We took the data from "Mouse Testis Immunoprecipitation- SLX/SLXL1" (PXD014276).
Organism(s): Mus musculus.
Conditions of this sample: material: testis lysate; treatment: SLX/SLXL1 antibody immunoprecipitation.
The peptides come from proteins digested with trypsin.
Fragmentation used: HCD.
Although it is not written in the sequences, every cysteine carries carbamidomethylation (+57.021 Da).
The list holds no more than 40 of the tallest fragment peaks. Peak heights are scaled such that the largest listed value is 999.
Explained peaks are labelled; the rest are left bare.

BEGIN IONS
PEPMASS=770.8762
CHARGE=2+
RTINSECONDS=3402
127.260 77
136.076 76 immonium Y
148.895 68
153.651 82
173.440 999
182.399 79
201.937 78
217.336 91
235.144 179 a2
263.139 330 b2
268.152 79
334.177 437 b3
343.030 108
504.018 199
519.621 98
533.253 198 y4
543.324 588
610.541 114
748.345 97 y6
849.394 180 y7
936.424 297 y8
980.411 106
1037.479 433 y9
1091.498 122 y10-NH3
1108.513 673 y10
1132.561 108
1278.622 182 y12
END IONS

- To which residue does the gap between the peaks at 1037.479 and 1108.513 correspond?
  The gap amounts to 71.034; the matching residue is alanine (A) at residue mass 71.037.

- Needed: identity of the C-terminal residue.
  Arginine (R)

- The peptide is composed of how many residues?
  14 residues in total.

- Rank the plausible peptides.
  VYAVATSTNTPCTR
Conf.: near certain, 99%

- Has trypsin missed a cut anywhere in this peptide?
  Count: 0.